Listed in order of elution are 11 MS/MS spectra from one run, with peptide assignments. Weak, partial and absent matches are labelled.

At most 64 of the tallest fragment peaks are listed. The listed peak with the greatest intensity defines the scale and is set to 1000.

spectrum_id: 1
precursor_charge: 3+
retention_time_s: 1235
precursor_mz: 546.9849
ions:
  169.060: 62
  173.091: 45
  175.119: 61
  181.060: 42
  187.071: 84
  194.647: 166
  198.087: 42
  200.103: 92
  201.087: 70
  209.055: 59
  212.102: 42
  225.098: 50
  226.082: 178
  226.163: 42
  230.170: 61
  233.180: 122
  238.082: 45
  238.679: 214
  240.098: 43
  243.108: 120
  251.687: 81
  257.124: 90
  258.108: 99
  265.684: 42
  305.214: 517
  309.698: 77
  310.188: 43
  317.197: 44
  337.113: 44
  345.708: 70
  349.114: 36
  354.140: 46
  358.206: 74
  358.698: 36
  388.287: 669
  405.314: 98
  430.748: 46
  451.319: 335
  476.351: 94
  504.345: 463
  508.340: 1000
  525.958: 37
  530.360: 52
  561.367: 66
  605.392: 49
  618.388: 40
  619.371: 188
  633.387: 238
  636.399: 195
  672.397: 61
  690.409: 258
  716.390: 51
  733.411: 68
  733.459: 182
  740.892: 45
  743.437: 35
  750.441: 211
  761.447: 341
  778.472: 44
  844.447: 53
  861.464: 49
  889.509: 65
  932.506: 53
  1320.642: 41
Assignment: K[TMTpro]AEGAQNQGK[TMTpro], 0.95
PTMs: a TMTpro tag on K1 and a TMTpro tag on K10 | Calculated monoisotopic mass: 1637.9346 Da | Precursor mass error: -1.1 ppm | Share of listed intensity explained: 65%
Ion assignments: y1 (451.32) | y1 2+ (226.16) | y2 (508.34) | y3 (636.40) | y4 (750.44) | b2 (504.35) | b3 (633.39) | b3 2+ (317.20) | b4 (690.41) | b4 2+ (345.71) | b5 (761.45) | b6 (889.51) | y3-H2O (618.39) | y3-NH3 (619.37) | y3-NH3 2+ (310.19) | y4-NH3 (733.41) | y6-NH3 (932.51) | b4-H2O (672.40) | b5-H2O (743.44) | a1 (405.31) | a2 (476.35) | a3 (605.39) | internal-EG-H2O (169.06) | internal-AE-CO (173.09) | internal-EG (187.07) | internal-AQ (200.10) | internal-AE (201.09) | internal-AEG-H2O (240.10) | internal-QN (243.11) | internal-GAQ (257.12) | internal-AEG (258.11) | whole tag (305.21)

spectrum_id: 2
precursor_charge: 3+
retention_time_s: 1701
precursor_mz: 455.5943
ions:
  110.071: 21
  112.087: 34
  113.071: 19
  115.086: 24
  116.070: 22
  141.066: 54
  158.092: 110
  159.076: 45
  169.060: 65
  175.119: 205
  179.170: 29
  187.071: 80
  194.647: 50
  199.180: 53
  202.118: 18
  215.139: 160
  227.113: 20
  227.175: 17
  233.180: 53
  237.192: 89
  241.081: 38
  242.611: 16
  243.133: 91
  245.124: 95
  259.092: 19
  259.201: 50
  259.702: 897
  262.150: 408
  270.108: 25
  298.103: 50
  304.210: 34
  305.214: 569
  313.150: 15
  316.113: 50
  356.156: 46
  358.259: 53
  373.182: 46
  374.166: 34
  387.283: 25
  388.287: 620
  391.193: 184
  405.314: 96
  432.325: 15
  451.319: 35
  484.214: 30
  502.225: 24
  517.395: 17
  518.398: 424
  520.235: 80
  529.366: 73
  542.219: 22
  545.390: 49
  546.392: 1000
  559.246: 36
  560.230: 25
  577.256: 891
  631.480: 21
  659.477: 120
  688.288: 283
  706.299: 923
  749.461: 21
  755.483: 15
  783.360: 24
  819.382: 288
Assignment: K[TMTpro]LLEGEESR, 0.90 or [TMTpro]-KLLEGEESR, 0.05
PTMs: a TMTpro tag on K1 | Calculated monoisotopic mass: 1363.7632 Da | Precursor mass error: -1.5 ppm | Share of listed intensity explained: 73%
Ion assignments, taking the likeliest candidate: y1 (175.12) | y2 (262.15) | y3 (391.19) | y4 (520.24) | y5 (577.26) | y6 (706.30) | y7 (819.38) | b2 (546.39) | b3 (659.48) | y1-NH3 (158.09) | y2-NH3 (245.12) | y3-H2O (373.18) | y3-NH3 (374.17) | y4-H2O (502.23) | y5-H2O (559.25) | y5-NH3 (560.23) | y6-H2O (688.29) | b2-NH3 (529.37) | a1 (405.31) | a2 (518.40) | a3 (631.48) | internal-EG-CO (159.08) | internal-EG-H2O (169.06) | internal-EG (187.07) | internal-LL-CO (199.18) | internal-LE-CO (215.14) | internal-LL (227.18) | internal-EE-H2O (241.08) | internal-LE (243.13) | internal-EE (259.09) | internal-EGE-H2O (298.10) | internal-EGE (316.11) | immonium R-NH3 (112.09) | whole tag (305.21)

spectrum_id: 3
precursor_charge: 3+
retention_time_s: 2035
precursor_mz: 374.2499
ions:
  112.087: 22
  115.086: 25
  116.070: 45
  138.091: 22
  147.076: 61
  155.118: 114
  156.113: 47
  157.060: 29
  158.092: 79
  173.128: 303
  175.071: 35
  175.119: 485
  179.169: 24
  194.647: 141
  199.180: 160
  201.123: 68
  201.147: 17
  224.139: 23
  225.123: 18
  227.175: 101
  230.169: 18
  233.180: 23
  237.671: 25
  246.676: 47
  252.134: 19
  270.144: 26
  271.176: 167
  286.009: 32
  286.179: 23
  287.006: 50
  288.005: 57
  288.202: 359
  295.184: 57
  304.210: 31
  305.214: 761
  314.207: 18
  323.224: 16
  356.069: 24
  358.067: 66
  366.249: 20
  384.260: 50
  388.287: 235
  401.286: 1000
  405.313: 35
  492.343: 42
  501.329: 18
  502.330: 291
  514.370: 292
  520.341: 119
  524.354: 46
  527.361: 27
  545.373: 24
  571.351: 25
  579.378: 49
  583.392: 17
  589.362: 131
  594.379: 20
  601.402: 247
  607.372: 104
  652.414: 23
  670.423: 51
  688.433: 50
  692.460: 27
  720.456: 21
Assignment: K[TMTpro]SSIIIR, 0.90 or [TMTpro]-KSSIIIR, 0.05
PTMs: a TMTpro tag on K1 | Calculated monoisotopic mass: 1119.7300 Da | Precursor mass error: -1.9 ppm | Share of listed intensity explained: 79%
Ion assignments, taking the likeliest candidate: y1 (175.12) | y2 (288.20) | y3 (401.29) | y3 2+ (201.15) | y4 (514.37) | y5 (601.40) | y6 (688.43) | b2 (520.34) | b3 (607.37) | b4 (720.46) | y1-NH3 (158.09) | y2-NH3 (271.18) | y3-NH3 (384.26) | y5-H2O (583.39) | y6-H2O (670.42) | b2-H2O (502.33) | b3-H2O (589.36) | b3-H2O 2+ (295.18) | a1 (405.31) | a2 (492.34) | a3 (579.38) | a4 (692.46) | internal-SS-CO (147.08) | internal-SS-H2O (157.06) | internal-SI-CO (173.13) | internal-SS (175.07) | internal-II-CO (199.18) | internal-SI (201.12) | internal-II (227.18) | internal-SII (314.21) | immonium R-NH3 (112.09) | whole tag (305.21)

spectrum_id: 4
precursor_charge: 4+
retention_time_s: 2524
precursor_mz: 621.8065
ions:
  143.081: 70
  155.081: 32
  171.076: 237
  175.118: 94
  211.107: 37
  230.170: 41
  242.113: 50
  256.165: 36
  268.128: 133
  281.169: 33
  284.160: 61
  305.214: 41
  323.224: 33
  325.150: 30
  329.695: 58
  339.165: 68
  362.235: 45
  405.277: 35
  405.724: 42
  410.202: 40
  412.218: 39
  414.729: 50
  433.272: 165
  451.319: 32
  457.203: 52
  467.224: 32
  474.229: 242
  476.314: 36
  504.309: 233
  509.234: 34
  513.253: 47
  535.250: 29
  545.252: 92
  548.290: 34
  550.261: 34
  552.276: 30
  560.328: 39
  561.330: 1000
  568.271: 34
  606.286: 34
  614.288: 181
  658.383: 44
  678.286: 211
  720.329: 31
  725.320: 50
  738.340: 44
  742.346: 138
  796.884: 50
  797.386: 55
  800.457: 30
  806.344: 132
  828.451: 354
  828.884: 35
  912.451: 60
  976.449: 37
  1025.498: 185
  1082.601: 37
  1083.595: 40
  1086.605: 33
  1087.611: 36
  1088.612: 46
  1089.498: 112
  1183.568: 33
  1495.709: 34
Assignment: [TMTpro]-GAAGPP[Oxidation]GPP[Oxidation]GAAGTP[Oxidation]GLQGM[Oxidation]P[Oxidation]GER, 0.70
Ion assignments: y1 (175.12) | y4 (474.23) | y6 (678.29) | y7 (806.34) | y9 (976.45) | y10 (1089.50) | y10 2+ (545.25) | y17 2+ (828.88) | b1 (362.24) | b2 (433.27) | b3 (504.31) | b4 (561.33) | b5 (658.38) | b7 (828.45) | y4-NH3 (457.20) | y6-CH4SO (614.29) | y7-CH4SO (742.35) | y9-CH4SO (912.45) | y10-CH4SO (1025.50) | y10-CH4SO 2+ (513.25) | y12-CH4SO (1183.57) | y16-CH4SO (1495.71) | y17-CH4SO 2+ (796.88) | a2 (405.28) | a3 (476.31) | a7 (800.46) | internal-AA (143.08) | internal-GP (155.08) | internal-P[Oxidation]G (171.08) | internal-PP[Oxidation] (211.11) | internal-P[Oxidation]GA (242.11) | internal-GPP[Oxidation] (268.13) | internal-P[Oxidation]GL (284.16) | internal-GPP[Oxidation]G (325.15) | internal-AGPP[Oxidation] (339.17) | internal-PP[Oxidation]GAA (410.20) | internal-P[Oxidation]GLQ (412.22) | internal-PP[Oxidation]GAAG (467.22) | internal-P[Oxidation]GPP[Oxidation]GA (509.23) | internal-PP[Oxidation]GPP[Oxidation]G (535.25) | whole tag (305.21) | y17-CH4SO 2+ 13C (797.39)

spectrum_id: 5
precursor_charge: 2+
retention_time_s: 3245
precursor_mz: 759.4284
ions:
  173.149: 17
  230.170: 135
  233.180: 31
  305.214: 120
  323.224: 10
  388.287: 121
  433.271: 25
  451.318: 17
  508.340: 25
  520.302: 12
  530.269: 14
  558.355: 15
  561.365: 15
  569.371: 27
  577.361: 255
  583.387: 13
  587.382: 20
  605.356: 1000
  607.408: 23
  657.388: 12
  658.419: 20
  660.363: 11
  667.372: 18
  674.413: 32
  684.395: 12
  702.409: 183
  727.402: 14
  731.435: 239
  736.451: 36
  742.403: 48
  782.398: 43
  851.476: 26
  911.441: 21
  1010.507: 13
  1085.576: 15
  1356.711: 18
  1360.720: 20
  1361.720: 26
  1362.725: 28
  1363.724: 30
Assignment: [TMTpro]-QSFN[Deamidated]EVGK[TMTpro], 0.90
PTMs: a TMTpro tag on the N-terminus, deamidation on N4 and a TMTpro tag on K8 | Calculated monoisotopic mass: 1516.8383 Da | Precursor mass error: +2.6 ppm | Share of listed intensity explained: 14%
Ion assignments: y1 (451.32) | y2 (508.34) | y3 (607.41) | y4 (736.45) | y5 (851.48) | y7 (1085.58) | b1 (433.27) | b2 (520.30) | b3 (667.37) | b4 (782.40) | b5 (911.44) | b6 (1010.51) | whole tag (305.21)

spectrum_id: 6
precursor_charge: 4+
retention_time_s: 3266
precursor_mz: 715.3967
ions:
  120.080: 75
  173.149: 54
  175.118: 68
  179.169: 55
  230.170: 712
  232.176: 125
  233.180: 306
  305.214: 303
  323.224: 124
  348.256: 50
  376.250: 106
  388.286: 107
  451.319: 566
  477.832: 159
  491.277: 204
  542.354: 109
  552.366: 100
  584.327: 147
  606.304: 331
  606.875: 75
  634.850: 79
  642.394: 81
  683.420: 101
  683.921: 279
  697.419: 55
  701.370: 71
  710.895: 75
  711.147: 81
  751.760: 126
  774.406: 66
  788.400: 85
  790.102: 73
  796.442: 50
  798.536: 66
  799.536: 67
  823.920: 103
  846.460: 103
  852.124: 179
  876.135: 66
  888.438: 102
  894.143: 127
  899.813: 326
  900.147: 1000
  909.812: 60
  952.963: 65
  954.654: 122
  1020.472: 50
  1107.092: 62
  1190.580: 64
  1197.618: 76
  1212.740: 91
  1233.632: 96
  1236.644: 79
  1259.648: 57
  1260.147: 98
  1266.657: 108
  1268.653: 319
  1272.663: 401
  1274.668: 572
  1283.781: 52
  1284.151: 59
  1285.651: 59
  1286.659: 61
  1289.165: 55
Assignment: unidentified

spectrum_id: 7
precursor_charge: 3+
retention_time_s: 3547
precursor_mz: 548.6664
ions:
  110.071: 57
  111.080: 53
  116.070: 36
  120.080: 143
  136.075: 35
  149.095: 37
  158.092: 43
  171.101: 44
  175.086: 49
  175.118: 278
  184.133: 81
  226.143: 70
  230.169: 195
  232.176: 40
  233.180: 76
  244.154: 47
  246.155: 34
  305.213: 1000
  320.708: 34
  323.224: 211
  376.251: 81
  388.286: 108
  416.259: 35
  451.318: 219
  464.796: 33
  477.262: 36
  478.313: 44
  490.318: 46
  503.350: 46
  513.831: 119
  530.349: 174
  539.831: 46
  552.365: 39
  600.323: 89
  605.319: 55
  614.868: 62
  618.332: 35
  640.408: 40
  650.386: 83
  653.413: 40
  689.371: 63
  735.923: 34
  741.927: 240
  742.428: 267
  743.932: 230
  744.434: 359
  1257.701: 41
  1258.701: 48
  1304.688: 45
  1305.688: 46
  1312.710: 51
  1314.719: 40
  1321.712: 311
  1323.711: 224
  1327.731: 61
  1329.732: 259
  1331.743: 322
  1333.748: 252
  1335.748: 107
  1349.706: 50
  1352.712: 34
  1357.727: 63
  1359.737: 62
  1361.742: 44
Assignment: [TMTpro]-AFK[TMTpro]AW[Oxidation]AVAR, 0.40
Ion assignments: y1 (175.12) | y2 (246.16) | y4 (416.26) | y5 (618.33) | y6 (689.37) | b1 (376.25) | b3 2+ (478.31) | b4 2+ (513.83) | b5 2+ (614.87) | b6 2+ (650.39) | y1-NH3 (158.09) | immonium F (120.08) | whole tag (305.21)

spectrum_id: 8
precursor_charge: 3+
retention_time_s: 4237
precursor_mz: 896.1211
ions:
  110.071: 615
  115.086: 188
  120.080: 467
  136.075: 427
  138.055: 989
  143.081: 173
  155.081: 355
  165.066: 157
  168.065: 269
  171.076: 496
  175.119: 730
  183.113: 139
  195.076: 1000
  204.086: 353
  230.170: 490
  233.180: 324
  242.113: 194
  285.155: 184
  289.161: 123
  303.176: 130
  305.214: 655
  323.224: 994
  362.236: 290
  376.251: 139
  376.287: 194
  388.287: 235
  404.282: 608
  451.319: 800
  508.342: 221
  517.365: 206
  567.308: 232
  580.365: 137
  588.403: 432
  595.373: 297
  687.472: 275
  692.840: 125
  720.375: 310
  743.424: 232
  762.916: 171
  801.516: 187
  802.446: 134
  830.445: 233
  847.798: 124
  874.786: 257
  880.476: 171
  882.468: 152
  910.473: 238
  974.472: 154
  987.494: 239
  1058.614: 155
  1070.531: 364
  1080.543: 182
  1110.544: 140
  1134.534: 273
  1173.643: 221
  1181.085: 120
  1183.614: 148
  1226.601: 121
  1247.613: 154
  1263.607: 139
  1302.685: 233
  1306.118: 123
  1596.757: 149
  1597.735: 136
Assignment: [TMTpro]-VLAVNQEN[Deamidated]EHLM[Oxidation]EDYEK[TMTpro], 0.98
PTMs: a TMTpro tag on the N-terminus, deamidation on N8, oxidation on M12 and a TMTpro tag on K17 | Calculated monoisotopic mass: 2685.3453 Da | Precursor mass error: -1.4 ppm | Share of listed intensity explained: 39%
Ion assignments: y1 (451.32) | y2 (580.37) | y3 (743.42) | y5 (987.49) | y6 (1134.53) | y7 (1247.61) | y8 2+ (692.84) | b1 (404.28) | b2 (517.37) | b3 (588.40) | b4 (687.47) | b5 (801.52) | b7 (1058.61) | b8 (1173.64) | b9 (1302.69) | b10 2+ (720.38) | y6-CH4SO (1070.53) | y7-CH4SO (1183.61) | a1 (376.29) | parent-CH4SO 3+ (874.79) | internal-AVN (285.16) | immonium H (110.07) | immonium Y (136.08) | whole tag (305.21)

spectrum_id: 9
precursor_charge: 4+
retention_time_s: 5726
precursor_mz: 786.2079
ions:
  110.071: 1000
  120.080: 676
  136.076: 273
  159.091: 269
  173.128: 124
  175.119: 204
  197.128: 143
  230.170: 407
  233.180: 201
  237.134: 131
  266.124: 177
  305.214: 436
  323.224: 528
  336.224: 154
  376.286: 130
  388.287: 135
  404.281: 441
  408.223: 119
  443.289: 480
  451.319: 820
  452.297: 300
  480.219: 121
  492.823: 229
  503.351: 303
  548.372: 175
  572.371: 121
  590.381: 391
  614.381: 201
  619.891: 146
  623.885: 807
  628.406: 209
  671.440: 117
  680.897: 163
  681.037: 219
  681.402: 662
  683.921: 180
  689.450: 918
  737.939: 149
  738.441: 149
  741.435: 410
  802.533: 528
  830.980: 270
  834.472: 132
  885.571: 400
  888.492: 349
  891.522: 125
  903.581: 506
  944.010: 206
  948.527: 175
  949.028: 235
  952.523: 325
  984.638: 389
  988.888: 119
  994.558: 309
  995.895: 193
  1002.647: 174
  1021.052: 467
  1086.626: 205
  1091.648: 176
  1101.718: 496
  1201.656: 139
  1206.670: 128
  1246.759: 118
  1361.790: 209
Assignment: [TMTpro]-VVSVLTVLHQDWLN[Deamidated]GK[TMTpro]EYK[TMTpro], 0.75 or [TMTpro]-VVSVLTVLHQ[Deamidated]DWLNGK[TMTpro]EYK[TMTpro], 0.10
Ion assignments, taking the likeliest candidate: y1 (451.32) | y2 (614.38) | b1 (404.28) | b2 (503.35) | b3 (590.38) | b4 (689.45) | b5 (802.53) | b6 (903.58) | b7 (1002.65) | b3-H2O (572.37) | b4-H2O (671.44) | b6-H2O (885.57) | b7-H2O (984.64) | a1 (376.29) | immonium H (110.07) | immonium Y (136.08) | immonium W (159.09) | whole tag (305.21)

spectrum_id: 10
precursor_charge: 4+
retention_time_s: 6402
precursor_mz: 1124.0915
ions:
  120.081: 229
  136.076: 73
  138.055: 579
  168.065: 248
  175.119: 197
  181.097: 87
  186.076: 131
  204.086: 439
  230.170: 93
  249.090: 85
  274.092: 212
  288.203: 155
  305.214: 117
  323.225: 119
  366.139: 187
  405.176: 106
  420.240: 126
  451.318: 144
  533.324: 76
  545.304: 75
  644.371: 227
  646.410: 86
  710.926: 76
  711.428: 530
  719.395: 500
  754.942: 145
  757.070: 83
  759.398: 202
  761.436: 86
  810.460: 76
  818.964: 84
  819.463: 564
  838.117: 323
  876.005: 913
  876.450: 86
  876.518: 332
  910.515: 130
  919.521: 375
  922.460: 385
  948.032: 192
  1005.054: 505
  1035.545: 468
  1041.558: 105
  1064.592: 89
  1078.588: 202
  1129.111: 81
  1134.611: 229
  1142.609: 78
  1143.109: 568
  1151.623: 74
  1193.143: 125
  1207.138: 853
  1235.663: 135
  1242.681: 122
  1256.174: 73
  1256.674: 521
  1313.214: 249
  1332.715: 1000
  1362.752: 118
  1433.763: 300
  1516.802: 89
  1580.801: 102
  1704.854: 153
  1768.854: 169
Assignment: [TMTpro]-DLIDDLK[TMTpro]SELSGNFEQVIVGMM[Oxidation]TPTVLYDVQELR as its M+1 isotope, 0.80 or [TMTpro]-DLIDDLK[TMTpro]SELSGNFEQVIVGM[Oxidation]MTPTVLYDVQELR as its M+1 isotope, 0.20
Ion assignments, taking the likeliest candidate: y1 (175.12) | y2 (288.20) | y4 (545.30) | y5 (644.37) | y6 (759.40) | y7 (922.46) | y8 (1035.55) | y9 (1134.61) | y10 (1235.66) | y11 (1332.72) | y12 (1433.76) | y13 (1580.80) | y15 (1768.85) | b1 (420.24) | b2 (533.32) | b3 (646.41) | b4 (761.44) | b7 2+ (711.43) | b8 2+ (754.94) | b9 2+ (819.46) | b10 2+ (876.01) | b11 2+ (919.52) | b12 2+ (948.03) | b13 2+ (1005.05) | b14 2+ (1078.59) | b15 2+ (1143.11) | b16 2+ (1207.14) | b17 2+ (1256.67) | b18 2+ (1313.21) | b19 2+ (1362.75) | y13-CH4SO (1516.80) | y15-CH4SO (1704.85) | b9-H2O 2+ (810.46) | b11-H2O 2+ (910.52) | internal-M[Oxidation]T (249.09) | internal-FEQ (405.18) | immonium F (120.08) | immonium Y (136.08) | whole tag (305.21)

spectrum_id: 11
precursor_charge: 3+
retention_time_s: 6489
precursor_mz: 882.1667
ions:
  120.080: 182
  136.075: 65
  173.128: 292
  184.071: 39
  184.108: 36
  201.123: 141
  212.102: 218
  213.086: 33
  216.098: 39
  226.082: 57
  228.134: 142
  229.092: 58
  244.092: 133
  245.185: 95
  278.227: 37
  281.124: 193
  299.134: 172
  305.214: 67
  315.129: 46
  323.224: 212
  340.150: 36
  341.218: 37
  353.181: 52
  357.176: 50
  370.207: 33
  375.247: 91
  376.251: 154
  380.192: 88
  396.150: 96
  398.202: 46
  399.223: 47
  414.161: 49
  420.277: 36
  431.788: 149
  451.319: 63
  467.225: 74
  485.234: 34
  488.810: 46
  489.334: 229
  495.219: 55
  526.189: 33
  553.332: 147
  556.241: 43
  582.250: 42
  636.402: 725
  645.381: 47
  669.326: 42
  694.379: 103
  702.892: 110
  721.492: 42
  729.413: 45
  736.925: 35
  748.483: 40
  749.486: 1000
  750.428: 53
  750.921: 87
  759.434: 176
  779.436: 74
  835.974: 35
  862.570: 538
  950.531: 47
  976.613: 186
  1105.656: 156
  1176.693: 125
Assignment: [TMTpro]-AIFILNEANNLGLLDPNSVSLI, 0.90
PTMs: a TMTpro tag on the N-terminus | Calculated monoisotopic mass: 2643.4808 Da | Precursor mass error: -1.0 ppm | Share of listed intensity explained: 70% | Termini: one end was not made by the enzyme
Ion assignments: y2 (245.19) | y7 (729.41) | b1 (376.25) | b2 (489.33) | b3 (636.40) | b4 (749.49) | b5 (862.57) | b6 (976.61) | b7 (1105.66) | b8 (1176.69) | a4 (721.49) | internal-SL-CO (173.13) | internal-PN-CO (184.11) | internal-SL (201.12) | internal-PN (212.10) | internal-DP (213.09) | internal-NE-CO (216.10) | internal-NE-H2O (226.08) | internal-LN (228.13) | internal-NN (229.09) | internal-NE (244.09) | internal-PNS-H2O (281.12) | internal-PNS (299.13) | internal-NEA (315.13) | internal-ILN (341.22) | internal-LNE (357.18) | internal-PNSV (398.20) | internal-GLLD (399.22) | internal-DPNS (414.16) | internal-PNSVS (485.23) | immonium F (120.08) | whole tag (305.21)

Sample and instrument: The sample was prepared from Homo sapiens. Protein cleavage by trypsin. Recorded with HCD fragmentation (instrument: Orbitrap Exploris 480).